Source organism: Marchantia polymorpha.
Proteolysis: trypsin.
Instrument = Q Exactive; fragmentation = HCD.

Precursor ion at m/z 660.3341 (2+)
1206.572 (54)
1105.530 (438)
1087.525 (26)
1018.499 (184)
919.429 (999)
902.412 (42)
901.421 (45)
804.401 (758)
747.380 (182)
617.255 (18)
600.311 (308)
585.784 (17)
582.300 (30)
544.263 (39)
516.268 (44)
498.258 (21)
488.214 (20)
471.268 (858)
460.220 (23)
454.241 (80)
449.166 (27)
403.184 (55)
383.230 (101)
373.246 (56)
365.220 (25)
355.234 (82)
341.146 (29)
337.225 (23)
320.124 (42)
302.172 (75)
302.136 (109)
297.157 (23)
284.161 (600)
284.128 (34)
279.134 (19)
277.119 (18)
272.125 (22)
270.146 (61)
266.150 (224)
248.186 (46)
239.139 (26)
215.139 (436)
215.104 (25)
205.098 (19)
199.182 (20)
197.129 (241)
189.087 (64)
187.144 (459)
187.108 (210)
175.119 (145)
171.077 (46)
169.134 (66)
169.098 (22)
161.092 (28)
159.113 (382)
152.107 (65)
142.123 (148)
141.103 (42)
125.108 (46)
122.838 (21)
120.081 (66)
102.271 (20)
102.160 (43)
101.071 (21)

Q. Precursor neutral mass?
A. Take the m/z, subtract 1.00728, multiply what remains by 2, and you get 1318.654 Da.

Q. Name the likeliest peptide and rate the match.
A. LTSVDGFEPAQR
Confidence: confident, 99%
Alternative assignments: none in contention

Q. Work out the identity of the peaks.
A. {"y(1)+": 175.119, "y(4)+": 471.268, "y(5)+": 600.311, "y(6)+": 747.380, "y(7)+": 804.401, "y(8)+": 919.429, "y(8)++": 460.220, "y(9)+": 1018.499, "y(10)+": 1105.530, "y(11)+": 1206.572, "b(2)+": 215.139, "b(3)+": 302.172, "b(5)+": 516.268, "y(4)-NH3+": 454.241, "y(5)-H2O+": 582.300, "y(8)-H2O+": 901.421, "y(10)-H2O+": 1087.525, "y(10)-H2O++": 544.263, "b(2)-H2O+": 197.129, "b(3)-H2O+": 284.161, "b(4)-H2O+": 383.230, "b(5)-H2O+": 498.258, "a(2)+": 187.144, "internal PA-CO": 141.103, "internal SV-CO": 159.113, "internal TS-CO": 161.092, "internal PA": 169.098, "internal TS-H2O": 171.077, "internal SV": 187.108, "internal TS": 189.087, "internal GF": 205.098, "internal VD": 215.104, "internal VDG": 272.125, "internal FE": 277.119, "internal PAQ": 297.157, "internal SVD": 302.136, "internal DGF": 320.124, "internal TSVD": 403.184, "internal DGFE": 449.166, "imm. Q": 101.071, "imm. F": 120.081}

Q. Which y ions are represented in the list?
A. y1, y4, y5, y6, y7, y8, y9, y10 and y11.

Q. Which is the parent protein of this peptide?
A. Large ribosomal subunit protein uL3c (AXG93_4491s1200, A0A176WQE3), residues 230 to 241; number of other genes with the same peptide: 1.

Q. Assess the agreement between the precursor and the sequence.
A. That is an error of +1.5 ppm, since the calculated m/z is 660.3331.

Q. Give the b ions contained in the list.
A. b2, b3 and b5.